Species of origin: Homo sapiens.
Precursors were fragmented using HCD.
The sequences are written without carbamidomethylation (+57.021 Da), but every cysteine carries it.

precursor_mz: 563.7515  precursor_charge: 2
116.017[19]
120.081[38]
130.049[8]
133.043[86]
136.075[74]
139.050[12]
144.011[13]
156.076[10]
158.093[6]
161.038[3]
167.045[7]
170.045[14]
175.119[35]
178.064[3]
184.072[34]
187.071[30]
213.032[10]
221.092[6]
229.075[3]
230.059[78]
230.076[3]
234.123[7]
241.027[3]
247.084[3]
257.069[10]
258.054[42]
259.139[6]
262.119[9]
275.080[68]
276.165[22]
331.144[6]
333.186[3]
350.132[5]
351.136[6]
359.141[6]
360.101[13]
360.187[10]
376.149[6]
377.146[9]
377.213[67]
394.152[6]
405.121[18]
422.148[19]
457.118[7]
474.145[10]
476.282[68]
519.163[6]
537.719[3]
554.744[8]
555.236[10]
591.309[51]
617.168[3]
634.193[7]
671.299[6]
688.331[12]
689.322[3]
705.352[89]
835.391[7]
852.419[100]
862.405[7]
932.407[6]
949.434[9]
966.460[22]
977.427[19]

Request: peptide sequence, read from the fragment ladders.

The precursor, m/z 563.7515 with charge state 2+, has neutral mass 1125.488 Da.

For the y series, read from the C-terminus and start from water plus a proton (19.018):
y1 175.119: +156.101 = R
y2 276.165: +101.046 = T
y3 377.213: +101.048 = T
y4 476.282: +99.069 = V
y5 591.309: +115.027 = D
y6 705.352: +114.043 = N
y7 852.419: +147.067 = F
y8 966.460: +114.041 = N
The last y ion falls 160.04 short of MH+, which corresponds to C(+57.02)

From a start of one proton (1.007), the b ions read from the N-terminal end:
b2 275.080: +274.073 = possibly C(+57.02) + N
b3 422.148: +147.068 = F

We match the spectrum to CNFNDVTTR, calculated mass 1125.487 Da.

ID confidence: almost certain
Peak identities: y7 = 852.419, y6 = 705.352, a1 = 133.043, y4 = 476.282, b2 = 275.080, y3 = 377.213, y5 = 591.309, b2-NH3 = 258.054, immonium F = 120.081, y1 = 175.119, y2 = 276.165, y8 = 966.460, b3 = 422.148, b3-NH3 = 405.121, y6-NH3 = 688.331, precursor-NH3 2+ = 555.236, b2-H2O = 257.069, y3-NH3 = 360.187, int(FND) = 377.146, y8-NH3 = 949.434, int(NF) = 262.119, precursor-H2O 2+ = 554.744, int(NF-CO) = 234.123, y7-NH3 = 835.391, b5-NH3 = 634.193, y2-NH3 = 259.139, b4-NH3 = 519.163, a3 = 394.152, y1-NH3 = 158.093, int(ND) = 230.076, a2 = 247.084